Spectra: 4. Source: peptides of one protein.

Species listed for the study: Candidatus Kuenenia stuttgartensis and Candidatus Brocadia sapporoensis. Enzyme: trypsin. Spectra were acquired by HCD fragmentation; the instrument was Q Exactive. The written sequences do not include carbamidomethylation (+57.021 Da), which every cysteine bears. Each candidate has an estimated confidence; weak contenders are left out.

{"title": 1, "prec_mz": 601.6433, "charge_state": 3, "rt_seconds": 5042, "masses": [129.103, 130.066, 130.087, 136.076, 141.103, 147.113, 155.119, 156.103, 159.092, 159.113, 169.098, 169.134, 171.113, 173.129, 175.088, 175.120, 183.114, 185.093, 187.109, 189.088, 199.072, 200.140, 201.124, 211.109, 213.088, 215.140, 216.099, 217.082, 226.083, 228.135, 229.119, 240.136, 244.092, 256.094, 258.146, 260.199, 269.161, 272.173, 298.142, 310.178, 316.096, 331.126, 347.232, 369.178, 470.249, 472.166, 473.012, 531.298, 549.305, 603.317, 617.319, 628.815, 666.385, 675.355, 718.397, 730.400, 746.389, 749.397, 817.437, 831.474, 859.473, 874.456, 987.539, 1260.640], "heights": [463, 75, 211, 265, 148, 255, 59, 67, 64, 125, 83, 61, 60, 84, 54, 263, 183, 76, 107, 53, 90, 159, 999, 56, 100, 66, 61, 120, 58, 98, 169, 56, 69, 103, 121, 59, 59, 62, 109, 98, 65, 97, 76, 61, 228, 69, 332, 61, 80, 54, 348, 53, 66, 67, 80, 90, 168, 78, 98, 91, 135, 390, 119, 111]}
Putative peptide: VSENLGSEIGSIFGTHR
Estimated confidence: secure, 99%
Other contenders: nothing close
What each peak is: 175.12 (y1), 470.25 (y4), 617.32 (y5), 730.40 (y6), 817.44 (y7), 874.46 (y8), 987.54 (y9), 1260.64 (y12), 187.11 (b2), 169.10 (b2-H2O), 298.14 (b3-H2O), 159.11 (a2), 240.14 (int LGS-H2O), 258.15 (int LGS), 331.13 (int SEN)

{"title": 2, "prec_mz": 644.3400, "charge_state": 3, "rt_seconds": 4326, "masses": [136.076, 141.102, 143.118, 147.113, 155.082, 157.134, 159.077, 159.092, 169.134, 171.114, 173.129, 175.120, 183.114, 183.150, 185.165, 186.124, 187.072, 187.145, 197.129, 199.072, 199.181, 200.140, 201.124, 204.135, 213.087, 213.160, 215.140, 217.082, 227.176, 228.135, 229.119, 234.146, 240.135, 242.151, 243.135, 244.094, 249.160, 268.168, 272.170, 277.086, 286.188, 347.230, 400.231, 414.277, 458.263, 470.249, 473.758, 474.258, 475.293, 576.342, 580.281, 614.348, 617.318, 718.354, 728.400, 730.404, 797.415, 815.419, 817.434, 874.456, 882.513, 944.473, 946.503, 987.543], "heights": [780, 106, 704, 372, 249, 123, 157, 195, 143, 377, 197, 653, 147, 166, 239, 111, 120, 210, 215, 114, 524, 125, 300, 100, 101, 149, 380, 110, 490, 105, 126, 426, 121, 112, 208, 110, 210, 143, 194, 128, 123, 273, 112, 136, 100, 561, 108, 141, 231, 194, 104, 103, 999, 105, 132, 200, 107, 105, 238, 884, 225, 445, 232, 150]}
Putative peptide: KVSENLGSEIGSIFGTHR
Estimated confidence: secure, 99%
Other contenders: nothing close
What each peak is: 175.12 (y1), 470.25 (y4), 617.32 (y5), 730.40 (y6), 817.43 (y7), 874.46 (y8), 987.54 (y9), 728.40 (b7), 944.47 (b9), 797.42 (b8-H2O)

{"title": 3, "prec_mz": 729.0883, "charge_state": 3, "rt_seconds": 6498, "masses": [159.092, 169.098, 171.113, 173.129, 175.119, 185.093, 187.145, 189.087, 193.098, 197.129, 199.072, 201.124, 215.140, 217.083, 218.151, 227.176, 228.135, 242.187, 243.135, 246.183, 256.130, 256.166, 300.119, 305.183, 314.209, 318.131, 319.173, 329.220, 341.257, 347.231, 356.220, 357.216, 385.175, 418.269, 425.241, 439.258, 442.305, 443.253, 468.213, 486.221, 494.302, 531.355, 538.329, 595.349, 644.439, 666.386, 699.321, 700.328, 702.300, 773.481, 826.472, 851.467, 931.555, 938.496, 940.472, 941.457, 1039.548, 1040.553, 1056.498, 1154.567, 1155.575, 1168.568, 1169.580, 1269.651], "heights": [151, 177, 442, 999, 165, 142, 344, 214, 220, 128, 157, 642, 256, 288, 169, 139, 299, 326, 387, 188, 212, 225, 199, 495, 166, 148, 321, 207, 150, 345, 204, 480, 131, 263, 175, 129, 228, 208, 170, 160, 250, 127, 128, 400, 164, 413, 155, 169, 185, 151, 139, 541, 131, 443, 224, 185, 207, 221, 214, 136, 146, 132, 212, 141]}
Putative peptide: SIIELLTLGAENGTELLISAK
Estimated confidence: secure, 99%
Other contenders: nothing close
What each peak is: 218.15 (y2), 305.18 (y3), 418.27 (y4), 531.36 (y5), 644.44 (y6), 773.48 (y7), 931.56 (y9), 201.12 (b2), 314.21 (b3), 443.25 (b4), 425.24 (b4-H2O), 538.33 (b5-H2O), 173.13 (a2), 356.22 (int IIE)

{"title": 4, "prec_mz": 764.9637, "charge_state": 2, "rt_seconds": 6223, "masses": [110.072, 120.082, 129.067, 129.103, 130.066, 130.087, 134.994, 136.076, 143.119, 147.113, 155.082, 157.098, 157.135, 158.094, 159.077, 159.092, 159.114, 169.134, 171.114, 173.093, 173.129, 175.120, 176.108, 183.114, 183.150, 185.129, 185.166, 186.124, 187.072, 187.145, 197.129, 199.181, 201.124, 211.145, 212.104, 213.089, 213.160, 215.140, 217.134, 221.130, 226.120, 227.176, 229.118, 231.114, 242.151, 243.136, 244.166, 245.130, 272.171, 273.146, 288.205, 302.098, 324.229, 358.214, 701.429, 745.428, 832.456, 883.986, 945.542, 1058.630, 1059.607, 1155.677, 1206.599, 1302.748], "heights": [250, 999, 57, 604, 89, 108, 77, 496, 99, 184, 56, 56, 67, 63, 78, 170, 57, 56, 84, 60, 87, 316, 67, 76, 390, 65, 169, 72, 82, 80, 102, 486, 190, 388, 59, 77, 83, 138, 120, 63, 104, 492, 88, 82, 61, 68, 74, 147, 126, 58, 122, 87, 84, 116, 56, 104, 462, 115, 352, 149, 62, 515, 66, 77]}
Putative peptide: ILFPLISSIQELR
Estimated confidence: secure, 99%
Other contenders: nothing close
What each peak is: 175.12 (y1), 288.21 (y2), 745.43 (y6), 832.46 (y7), 945.54 (y8), 1058.63 (y9), 1155.68 (y10), 1302.75 (y11), 227.18 (b2), 158.09 (y1-NH3), 199.18 (a2), 324.23 (int PLI), 358.21 (int LFP), 120.08 (Imm-F)

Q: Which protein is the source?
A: Phosphoenolpyruvate-protein phosphotransferase (ptsI, Q1PXY6, Kuenenia stuttgartiensis).

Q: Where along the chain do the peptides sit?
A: SIIELLTLGAENGTELLISAK (55-75), KVSENLGSEIGSIFGTHR (160-177), VSENLGSEIGSIFGTHR (161-177), ILFPLISSIQELR (488-500).

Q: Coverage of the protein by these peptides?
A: The peptides cover 52 of the 678 residues, i.e. 8%.